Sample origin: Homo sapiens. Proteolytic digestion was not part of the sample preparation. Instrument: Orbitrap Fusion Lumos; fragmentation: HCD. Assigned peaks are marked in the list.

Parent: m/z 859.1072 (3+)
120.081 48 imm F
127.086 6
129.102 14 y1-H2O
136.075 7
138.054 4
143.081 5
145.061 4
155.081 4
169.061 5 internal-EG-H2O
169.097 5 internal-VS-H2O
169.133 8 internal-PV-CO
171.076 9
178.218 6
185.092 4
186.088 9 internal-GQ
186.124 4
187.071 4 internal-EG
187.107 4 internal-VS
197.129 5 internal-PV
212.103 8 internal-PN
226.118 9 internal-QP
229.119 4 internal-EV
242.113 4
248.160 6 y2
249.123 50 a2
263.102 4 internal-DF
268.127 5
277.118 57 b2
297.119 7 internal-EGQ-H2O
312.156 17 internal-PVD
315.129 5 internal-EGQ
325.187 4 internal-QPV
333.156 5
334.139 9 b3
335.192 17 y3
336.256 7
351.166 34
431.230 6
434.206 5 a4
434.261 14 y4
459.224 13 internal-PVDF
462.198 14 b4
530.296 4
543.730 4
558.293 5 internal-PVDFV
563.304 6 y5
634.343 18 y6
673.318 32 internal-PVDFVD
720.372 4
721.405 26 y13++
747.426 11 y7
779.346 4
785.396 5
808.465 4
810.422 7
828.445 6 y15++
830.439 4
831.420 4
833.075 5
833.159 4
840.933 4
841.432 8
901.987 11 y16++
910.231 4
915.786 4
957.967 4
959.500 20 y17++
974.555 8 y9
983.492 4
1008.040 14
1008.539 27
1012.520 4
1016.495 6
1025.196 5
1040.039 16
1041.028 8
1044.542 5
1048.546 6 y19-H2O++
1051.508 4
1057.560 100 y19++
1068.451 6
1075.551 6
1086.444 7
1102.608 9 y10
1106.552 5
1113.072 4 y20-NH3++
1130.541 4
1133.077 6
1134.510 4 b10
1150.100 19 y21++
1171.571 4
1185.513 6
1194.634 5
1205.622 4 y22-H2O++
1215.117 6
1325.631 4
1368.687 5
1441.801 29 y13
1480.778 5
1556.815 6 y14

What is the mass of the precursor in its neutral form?
2574.300 Da; that is (m/z − 1.00728) times 3.

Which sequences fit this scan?
FEGQPVDFVDPNKQNLIAEVSTK (confident, 99%)

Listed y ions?
y2, y3, y4, y5, y6, y7, y9, y10, y13, y14, y15, y16, y17, y19 and y21.

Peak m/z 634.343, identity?
Peak m/z 634.343 -> y6: the last 6 residues (AEVSTK), charge 1+.